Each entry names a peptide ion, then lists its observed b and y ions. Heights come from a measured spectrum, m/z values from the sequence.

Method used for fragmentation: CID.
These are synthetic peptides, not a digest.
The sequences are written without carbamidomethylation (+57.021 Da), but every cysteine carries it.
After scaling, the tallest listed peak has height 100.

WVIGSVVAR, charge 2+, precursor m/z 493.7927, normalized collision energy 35
175.12 1 y1
246.16 2 y2
286.15 40 b2
345.22 4 y3
351.22 1 y7²⁺
399.24 12 b3
400.75 3 y8²⁺
444.29 4 y4
456.26 2 b4
531.32 5 y5
543.29 1 b5
588.35 32 y6
642.36 1 b6
701.43 100 y7
800.50 2 y8

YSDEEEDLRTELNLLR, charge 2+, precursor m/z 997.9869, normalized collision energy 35
401.29 2 y3
507.81 2 y8²⁺
515.33 3 y4
564.35 100 y9²⁺
569.24 4 b9²⁺
621.86 11 y10²⁺
624.21 2 b5
628.41 21 y5
684.28 1 b11²⁺
686.38 10 y11²⁺
740.83 1 b12²⁺
750.90 22 y12²⁺
753.26 2 b6
757.46 7 y6
797.85 3 b13²⁺
815.43 87 y13²⁺
854.39 1 b14²⁺
858.50 24 y7
868.28 8 b7
872.94 14 y14²⁺
910.93 1 b15²⁺
916.46 4 y15²⁺
981.37 3 b8
1127.69 18 y9
1137.47 6 b9
1238.52 1 b10
1242.72 1 y10
1367.56 13 b11
1480.64 3 b12
1594.69 4 b13
1707.77 4 b14
1820.85 11 b15

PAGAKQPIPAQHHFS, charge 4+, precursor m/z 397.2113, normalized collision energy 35
169.10 7 b2
195.59 6 y3²⁺
213.13 4 b5²⁺
226.12 5 b3
253.12 10 y2
264.12 2 y4²⁺
275.13 2 y7³⁺
277.16 9 b6²⁺
297.16 25 b4
325.68 3 b7²⁺
328.15 4 y5²⁺
345.18 25 y9³⁺
363.67 5 y6²⁺
382.23 100 b8²⁺
387.86 4 y10³⁺
390.18 2 y3
412.20 51 y7²⁺
425.25 49 b5
430.56 3 y11³⁺
430.75 2 b9²⁺
445.24 30 b13³⁺
466.27 9 b10²⁺
468.74 3 y8²⁺
473.25 36 y13³⁺
494.27 7 b14³⁺
496.93 20 y14³⁺
517.26 80 y9²⁺
527.24 9 y4
530.30 2 b11²⁺
553.31 4 b6
598.83 9 b12²⁺
655.29 2 y5
667.36 2 b13²⁺
726.33 1 y6
763.45 2 b8
823.38 35 y7

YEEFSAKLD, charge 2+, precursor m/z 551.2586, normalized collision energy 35
247.13 13 y2
293.11 60 b2
375.22 13 y3
405.21 1 y7²⁺
422.16 27 b3
428.20 2 b7²⁺
446.26 17 y4
484.74 14 b8²⁺
533.29 39 y5
569.22 14 b4
656.26 5 b5
680.36 50 y6
727.29 11 b6
809.40 100 y7
855.39 18 b7
938.45 6 y8
968.47 14 b8

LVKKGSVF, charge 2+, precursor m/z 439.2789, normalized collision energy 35
166.09 17 y1
213.16 22 b2
265.15 3 y2
333.20 14 y6²⁺
341.25 1 b3
356.74 13 b7²⁺
382.74 37 y7²⁺
409.21 2 y4
469.35 2 b4
526.37 2 b5
537.30 15 y5
613.40 3 b6
665.40 100 y6
712.47 21 b7
764.47 8 y7

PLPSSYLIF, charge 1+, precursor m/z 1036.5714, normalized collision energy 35
395.23 3 b4
482.26 2 b5
645.32 8 b6
729.38 2 y6
758.41 51 b7
826.43 32 y7
871.49 100 b8